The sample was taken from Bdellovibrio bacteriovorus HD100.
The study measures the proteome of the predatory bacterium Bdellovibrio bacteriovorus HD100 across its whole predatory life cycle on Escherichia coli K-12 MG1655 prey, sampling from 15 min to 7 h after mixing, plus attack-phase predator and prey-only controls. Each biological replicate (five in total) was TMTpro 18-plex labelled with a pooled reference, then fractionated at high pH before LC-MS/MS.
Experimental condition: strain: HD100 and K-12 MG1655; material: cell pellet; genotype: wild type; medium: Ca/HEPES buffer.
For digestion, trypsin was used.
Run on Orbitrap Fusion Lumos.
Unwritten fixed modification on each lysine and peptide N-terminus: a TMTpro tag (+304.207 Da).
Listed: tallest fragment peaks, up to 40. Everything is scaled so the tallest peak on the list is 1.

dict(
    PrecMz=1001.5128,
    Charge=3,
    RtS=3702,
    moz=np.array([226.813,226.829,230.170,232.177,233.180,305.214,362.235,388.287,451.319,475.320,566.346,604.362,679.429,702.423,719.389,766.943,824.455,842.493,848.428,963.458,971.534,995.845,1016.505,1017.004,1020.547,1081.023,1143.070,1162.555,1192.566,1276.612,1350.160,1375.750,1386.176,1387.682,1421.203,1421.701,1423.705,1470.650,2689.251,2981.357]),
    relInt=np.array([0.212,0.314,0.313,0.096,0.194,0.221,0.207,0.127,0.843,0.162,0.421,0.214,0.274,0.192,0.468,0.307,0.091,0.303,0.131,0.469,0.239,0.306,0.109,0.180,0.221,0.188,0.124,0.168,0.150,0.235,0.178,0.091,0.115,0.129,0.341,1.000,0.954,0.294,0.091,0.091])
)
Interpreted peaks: 451.319 y1 +K; 566.346 y2 +D; 679.429 y3 +I; 842.493 y4 +Y; 971.534 y5 +E; 702.423 y6 2+ +K; 766.943 y7 2+ +E; 824.455 y8 2+ +D; 1020.547 y11 2+ +TQY; 362.235 b1 +G; 475.320 b2 +L; 604.362 b3 +E; 719.389 b4 +D; 848.428 b5 +E; 963.458 b6 +D; 1192.566 b8 +TQ; 1470.650 b10 +YD; 1016.505 b12 2+ +EK; 1081.023 b13 2+ +E; 1162.555 b14 2+ +Y; 1276.612 b16 2+ +ID; 995.845 precursor-NH3 3+; 305.214 intact tag; 1017.004 b12 2+ isotope
Potential peptides:
  GLEDEDTQYDEKEYIDK (prob. 99%)
Intensity explained: 59% | Cleavages seen: 15 of 16 | From protein: RNA polymerase sigma factor SigA (rpoD, Q6MR57) | Taxon: Bdellovibrio bacteriovorus